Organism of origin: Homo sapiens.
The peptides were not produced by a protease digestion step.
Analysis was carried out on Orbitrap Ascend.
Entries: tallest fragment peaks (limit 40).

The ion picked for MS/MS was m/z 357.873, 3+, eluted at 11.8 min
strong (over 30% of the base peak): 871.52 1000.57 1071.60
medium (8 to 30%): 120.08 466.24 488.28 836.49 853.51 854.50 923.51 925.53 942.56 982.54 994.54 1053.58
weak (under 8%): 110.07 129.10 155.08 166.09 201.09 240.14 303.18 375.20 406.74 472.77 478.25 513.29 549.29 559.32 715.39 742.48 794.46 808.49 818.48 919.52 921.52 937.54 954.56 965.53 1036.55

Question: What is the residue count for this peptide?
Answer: It contains 9 residues.

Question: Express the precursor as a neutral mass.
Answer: First m/z − 1.00728, then × 3: 1070.597 Da.

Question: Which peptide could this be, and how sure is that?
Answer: EARRALREA
Certainty: 99%
Runners-up: none

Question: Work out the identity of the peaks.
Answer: 1071.60 -> precursor+, 871.52 -> y7+, 942.56 -> y8+, 925.53 -> y8-NH3+, 854.50 -> y7-NH3+, 853.51 -> b7+, 488.28 -> y4+, 836.49 -> b7-NH3+, 965.53 -> b8-NH3+, 559.32 -> y5+, 375.20 -> y3+, 513.29 -> b4+, 201.09 -> b2+

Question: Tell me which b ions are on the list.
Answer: b2, b4 and b7.

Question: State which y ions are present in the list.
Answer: y3, y4, y5, y7 and y8.

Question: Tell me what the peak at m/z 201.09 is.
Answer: The peak at m/z 201.09 is the ion b2+, which here means the first 2 residues (EA), charge 1+.